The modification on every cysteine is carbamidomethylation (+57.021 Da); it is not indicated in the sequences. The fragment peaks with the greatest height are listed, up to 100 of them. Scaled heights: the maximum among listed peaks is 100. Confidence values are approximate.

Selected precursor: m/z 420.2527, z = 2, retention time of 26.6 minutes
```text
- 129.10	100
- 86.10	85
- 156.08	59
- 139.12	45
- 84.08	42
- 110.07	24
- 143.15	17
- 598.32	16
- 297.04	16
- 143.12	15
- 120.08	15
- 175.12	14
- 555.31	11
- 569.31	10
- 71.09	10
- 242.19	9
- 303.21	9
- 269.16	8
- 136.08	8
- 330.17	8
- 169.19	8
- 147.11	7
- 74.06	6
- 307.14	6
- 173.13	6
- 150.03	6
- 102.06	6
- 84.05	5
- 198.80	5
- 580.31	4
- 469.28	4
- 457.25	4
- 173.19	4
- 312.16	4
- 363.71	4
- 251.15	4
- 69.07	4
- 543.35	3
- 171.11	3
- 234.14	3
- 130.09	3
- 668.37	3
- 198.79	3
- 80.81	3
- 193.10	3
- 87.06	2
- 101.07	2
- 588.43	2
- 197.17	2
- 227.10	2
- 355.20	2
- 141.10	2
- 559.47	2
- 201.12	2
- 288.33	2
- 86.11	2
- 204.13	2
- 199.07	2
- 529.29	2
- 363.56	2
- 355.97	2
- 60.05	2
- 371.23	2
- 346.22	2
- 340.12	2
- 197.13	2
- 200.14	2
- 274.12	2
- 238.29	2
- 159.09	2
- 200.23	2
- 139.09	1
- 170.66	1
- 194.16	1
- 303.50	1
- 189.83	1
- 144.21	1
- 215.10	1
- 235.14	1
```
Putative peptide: LKESLIH (95%)
Monoisotopic mass: 838.4913 Da
Precursor mass error: -0.5 ppm
Share of listed intensity explained: 42%
Cleavages seen: 5 of 6
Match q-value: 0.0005
Protein's organism: Schistosoma mansoni
Neutral mass: 838.491 Da
Fragment annotation: 60.05 = imm S, 84.05 = imm E-H2O, 84.08 = imm K-NH3, 86.10 = imm L/I, 102.06 = imm E, 110.07 = imm H, 156.08 = y(1), 235.14 = y(4)++, 242.19 = b(2), 251.15 = y(2)-H2O, 269.16 = y(2), 312.16 = int(ESL-H2O), 330.17 = int(ESL), 355.20 = y(6)-NH3++, 363.71 = y(6)++, 371.23 = b(3), 469.28 = y(4), 580.31 = y(5)-H2O, 598.32 = y(5)

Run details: Sample origin: Schistosoma mansoni. The sample: material: esophageal fragment; time: adult, 45 days after mouse infection. Proteins were cut into peptides with trypsin.